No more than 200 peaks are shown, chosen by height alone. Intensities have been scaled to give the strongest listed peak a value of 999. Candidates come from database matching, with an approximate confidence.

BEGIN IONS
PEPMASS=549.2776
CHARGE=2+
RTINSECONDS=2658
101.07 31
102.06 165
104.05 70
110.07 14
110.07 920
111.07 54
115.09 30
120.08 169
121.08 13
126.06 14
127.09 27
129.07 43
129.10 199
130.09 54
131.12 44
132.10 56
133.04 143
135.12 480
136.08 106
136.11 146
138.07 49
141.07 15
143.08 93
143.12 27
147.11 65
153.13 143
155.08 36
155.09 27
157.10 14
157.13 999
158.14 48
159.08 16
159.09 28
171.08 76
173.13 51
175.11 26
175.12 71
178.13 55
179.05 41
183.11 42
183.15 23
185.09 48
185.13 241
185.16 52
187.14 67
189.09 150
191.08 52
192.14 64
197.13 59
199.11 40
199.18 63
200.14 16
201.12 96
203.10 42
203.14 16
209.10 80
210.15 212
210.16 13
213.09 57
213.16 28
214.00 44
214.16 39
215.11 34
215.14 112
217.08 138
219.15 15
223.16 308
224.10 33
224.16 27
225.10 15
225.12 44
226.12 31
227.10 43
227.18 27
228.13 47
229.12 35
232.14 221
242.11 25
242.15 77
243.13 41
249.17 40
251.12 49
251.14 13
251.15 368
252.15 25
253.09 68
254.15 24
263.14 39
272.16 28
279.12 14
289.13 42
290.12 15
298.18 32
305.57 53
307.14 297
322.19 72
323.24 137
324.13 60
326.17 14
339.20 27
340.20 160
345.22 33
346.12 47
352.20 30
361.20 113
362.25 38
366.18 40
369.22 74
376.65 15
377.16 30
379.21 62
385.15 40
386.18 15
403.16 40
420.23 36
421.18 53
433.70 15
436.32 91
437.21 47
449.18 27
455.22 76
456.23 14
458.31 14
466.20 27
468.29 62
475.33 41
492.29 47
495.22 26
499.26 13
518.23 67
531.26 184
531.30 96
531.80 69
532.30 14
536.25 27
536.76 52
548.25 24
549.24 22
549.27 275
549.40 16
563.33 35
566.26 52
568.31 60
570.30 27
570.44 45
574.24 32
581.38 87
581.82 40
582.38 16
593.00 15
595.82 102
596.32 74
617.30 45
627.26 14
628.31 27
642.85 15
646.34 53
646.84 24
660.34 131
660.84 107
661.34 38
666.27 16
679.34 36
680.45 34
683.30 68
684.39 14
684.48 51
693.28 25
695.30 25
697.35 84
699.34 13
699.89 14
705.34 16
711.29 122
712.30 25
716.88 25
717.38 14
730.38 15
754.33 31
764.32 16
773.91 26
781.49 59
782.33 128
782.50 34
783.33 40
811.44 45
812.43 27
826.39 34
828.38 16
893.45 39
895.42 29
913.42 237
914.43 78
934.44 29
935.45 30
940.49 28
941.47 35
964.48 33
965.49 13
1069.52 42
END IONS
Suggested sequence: AISEELDHAL
Confidence: 90%
Mods: none; Monoisotopic mass: 1096.5401 Da; Precursor error: +0.5 ppm; Explained intensity: 27%; Backbone bonds with an ion: 8 of 9; From protein: Tropomyosin alpha-1 chain (Tpm1, P58771); Observed mass: 1096.541 Da
Peak labels: 157.13 a2+; 110.07 imm. H; 185.13 b2+; 913.42 y8+; 102.06 imm. E; 340.20 y3+; 697.35 y6+; 914.43 y8+ iso1; 455.22 y4+; 322.19 y3-H2O+; 568.31 y5+; 324.13 int(DHA); 132.10 y1+; 111.07 imm. H iso1; 158.14 a2+ iso1; 437.21 y4-H2O+; 346.12 int(SEE); 366.18 int(LDH); 679.34 y6-H2O+; 826.39 y7+; 895.42 b8+; 272.16 b3+; 495.22 int(ELDH); 254.15 b3-H2O+; 203.14 y2+; 456.23 y4+ iso1

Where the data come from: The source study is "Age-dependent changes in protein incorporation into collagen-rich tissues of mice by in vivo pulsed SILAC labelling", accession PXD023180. Organism of origin: Mus musculus. Conditions of this sample: treatment: pulsed SILAC heavy lysine diet. enzyme=trypsin. Precursor fragmentation: HCD.